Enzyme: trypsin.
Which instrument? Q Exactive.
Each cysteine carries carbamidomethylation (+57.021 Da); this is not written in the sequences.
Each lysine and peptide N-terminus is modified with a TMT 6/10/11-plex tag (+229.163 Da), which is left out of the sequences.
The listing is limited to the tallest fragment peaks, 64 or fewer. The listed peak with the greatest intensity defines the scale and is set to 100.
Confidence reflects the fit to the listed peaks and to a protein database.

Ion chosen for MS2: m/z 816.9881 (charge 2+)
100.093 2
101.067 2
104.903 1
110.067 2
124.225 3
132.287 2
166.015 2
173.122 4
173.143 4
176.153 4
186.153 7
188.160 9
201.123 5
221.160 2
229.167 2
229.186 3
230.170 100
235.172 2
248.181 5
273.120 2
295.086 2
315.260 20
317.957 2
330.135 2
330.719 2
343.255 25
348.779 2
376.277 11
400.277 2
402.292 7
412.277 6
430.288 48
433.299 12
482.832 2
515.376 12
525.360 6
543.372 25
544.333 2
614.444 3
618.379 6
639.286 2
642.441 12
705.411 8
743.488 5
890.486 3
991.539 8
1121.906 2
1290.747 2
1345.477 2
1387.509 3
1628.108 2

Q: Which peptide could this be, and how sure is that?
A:
* LSLVTGQSGQGK [99%]

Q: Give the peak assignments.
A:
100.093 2 ?
101.067 2 ?
104.903 1 ?
110.067 2 ?
124.225 3 ?
132.287 2 ?
166.015 2 ?
173.122 4 ?
173.143 4 ?
176.153 4 ?
186.153 7 ?
188.160 9 ?
201.123 5 int(SL)
221.160 2 ?
229.167 2 ?
229.186 3 ?
230.170 100 intact tag
235.172 2 ?
248.181 5 ?
273.120 2 int(GQS)
295.086 2 ?
315.260 20 a1+
317.957 2 ?
330.135 2 ?
330.719 2 ?
343.255 25 b1+
348.779 2 ?
376.277 11 y1+
400.277 2 ?
402.292 7 a2+
412.277 6 b2-H2O+
430.288 48 b2+
433.299 12 y2+
482.832 2 ?
515.376 12 a3+
525.360 6 b3-H2O+
543.372 25 b3+
544.333 2 y3-NH3+
614.444 3 a4+
618.379 6 y4+
639.286 2 ?
642.441 12 b4+
705.411 8 y5+
743.488 5 b5+
890.486 3 y7+
991.539 8 y8+
1121.906 2 ?
1290.747 2 ?
1345.477 2 ?
1387.509 3 ?
1628.108 2 ?

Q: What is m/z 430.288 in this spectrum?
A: The ion at m/z 430.288 is b2+, corresponding to the first 2 residues (LS), charge 1+.

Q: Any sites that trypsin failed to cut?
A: No missed cleavages.

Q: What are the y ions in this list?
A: y1, y2, y4, y5, y7 and y8.

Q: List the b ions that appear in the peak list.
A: b1, b2, b3, b4 and b5.